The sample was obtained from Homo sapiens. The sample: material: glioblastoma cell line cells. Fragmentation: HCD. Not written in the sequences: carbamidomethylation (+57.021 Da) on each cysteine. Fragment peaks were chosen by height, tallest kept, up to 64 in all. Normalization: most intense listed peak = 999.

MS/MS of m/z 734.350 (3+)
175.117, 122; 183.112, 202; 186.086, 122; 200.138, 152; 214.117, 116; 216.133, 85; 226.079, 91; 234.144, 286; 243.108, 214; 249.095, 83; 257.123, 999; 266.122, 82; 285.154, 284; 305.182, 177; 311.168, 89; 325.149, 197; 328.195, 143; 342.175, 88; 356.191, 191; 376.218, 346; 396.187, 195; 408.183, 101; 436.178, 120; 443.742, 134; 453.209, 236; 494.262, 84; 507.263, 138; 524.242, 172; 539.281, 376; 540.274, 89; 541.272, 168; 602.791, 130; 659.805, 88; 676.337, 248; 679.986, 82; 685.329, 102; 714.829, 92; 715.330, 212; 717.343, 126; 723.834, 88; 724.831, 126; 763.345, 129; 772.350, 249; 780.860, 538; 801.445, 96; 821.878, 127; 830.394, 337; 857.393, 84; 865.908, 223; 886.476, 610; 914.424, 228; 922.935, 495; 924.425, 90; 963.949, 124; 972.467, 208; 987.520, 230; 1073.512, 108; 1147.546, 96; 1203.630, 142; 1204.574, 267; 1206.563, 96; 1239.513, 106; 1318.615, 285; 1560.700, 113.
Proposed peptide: GAQVNAVNQNGCTPLHYAASK selected as M+1
Reliability: 90%
Modified residues: only the fixed ones
Cleavages seen: 16 of 20
Neutral mass: 2200.028 Da (M+1 peak)
Order not shown by the fragments: G1-Q3, P14-L15, S20-K21
Peaks accounted for: 234.144 = y2, 305.182 = y3, 376.218 = y4, 539.281 = y5, 676.337 = y6, 886.476 = y8, 443.742 = y8++, 987.520 = y9, 494.262 = y9++, 1147.546 = y10, 1204.574 = y11, 602.791 = y11++, 1318.615 = y12, 659.805 = y12++, 723.834 = y13++, 1560.700 = y14, 780.860 = y14++, 830.394 = y15++, 865.908 = y16++, 922.935 = y17++, 972.467 = y18++, 257.123 = b3, 356.191 = b4, 541.272 = b6, 216.133 = y2-H2O, 714.829 = y13-H2O++, 715.330 = y13-NH3++, 772.350 = y14-NH3++, 821.878 = y15-NH3++, 857.393 = y16-NH3++, 914.424 = y17-NH3++, 963.949 = y18-NH3++, 453.209 = b5-NH3, 524.242 = b6-NH3, 328.195 = a4, 186.086 = int(NA), 214.117 = int(VN), 243.108 = int(NQ), 285.154 = int(VNA), 342.175 = int(QVN)